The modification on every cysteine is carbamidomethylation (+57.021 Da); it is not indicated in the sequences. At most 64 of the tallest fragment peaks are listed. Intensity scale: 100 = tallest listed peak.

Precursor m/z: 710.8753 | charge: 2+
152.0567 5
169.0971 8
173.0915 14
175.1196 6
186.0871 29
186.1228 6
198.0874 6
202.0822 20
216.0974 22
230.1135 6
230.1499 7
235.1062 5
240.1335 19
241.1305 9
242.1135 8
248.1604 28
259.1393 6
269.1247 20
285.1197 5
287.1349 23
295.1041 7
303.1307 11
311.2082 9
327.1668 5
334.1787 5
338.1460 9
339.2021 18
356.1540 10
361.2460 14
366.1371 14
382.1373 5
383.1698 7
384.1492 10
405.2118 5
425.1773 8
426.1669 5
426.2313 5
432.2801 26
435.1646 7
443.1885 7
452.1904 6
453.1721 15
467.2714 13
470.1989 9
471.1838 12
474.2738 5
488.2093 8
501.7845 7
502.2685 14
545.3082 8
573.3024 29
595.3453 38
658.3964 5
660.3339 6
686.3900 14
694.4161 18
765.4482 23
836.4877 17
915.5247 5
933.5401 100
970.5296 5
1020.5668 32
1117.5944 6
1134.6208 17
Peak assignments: [(248.16, "y2 +TK"), (361.25, "y3 +L"), (432.28, "y4 +A"), (595.35, "y5 +Y"), (694.42, "y6 +V"), (765.45, "y7 +A"), (836.49, "y8 +A"), (933.54, "y9 +P"), (467.27, "y9++"), (1020.57, "y10 +S"), (1134.62, "y11 +N"), (186.09, "b3 +GGA"), (287.13, "b4 +T"), (488.21, "b6 +NS"), (230.15, "y2-H2O"), (915.52, "y9-H2O"), (501.78, "y10-H2O++"), (1117.59, "y11-NH3"), (269.12, "b4-H2O"), (383.17, "b5-H2O"), (384.15, "b5-NH3"), (470.20, "b6-H2O"), (471.18, "b6-NH3"), (259.14, "a4"), (169.10, "internal PA"), (173.09, "internal AT"), (198.09, "internal TN-H2O"), (202.08, "internal NS"), (216.10, "internal TN"), (230.11, "internal GAT"), (235.11, "internal YA"), (240.13, "internal PAA"), (285.12, "internal TNS-H2O"), (303.13, "internal TNS"), (327.17, "internal SPAA"), (334.18, "internal AVY"), (339.20, "internal PAAV"), (405.21, "internal AAVY"), (502.27, "internal PAAVY"), (573.30, "internal PAAVYA")]
Proposed peptides:
* GGATNSPAAVYALTK (prob. 99%)
Chemical formula: C62H101N17O21 | Monoisotopic mass: 1419.7358 Da | Mass error: +0.2 ppm | Intensity explained: 78% | Backbone bonds with an ion: 11 of 14 | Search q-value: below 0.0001 | Protein: ABC-type sugar transporter, periplasmic component, probable sugar binding (Rmet_2229, Q1LL68) | Location: 305-319 | Residues whose order the peaks leave open: G1-A3, T14-K15

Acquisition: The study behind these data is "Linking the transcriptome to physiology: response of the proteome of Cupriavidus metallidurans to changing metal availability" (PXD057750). The sample originates from Cupriavidus metallidurans CH34. The sample: medium: Tris-buffered mineral salt medium with sodium gluconate. Cleaved with trypsin. The instrument in this experiment was Orbitrap Exploris 480; ions were fragmented by HCD.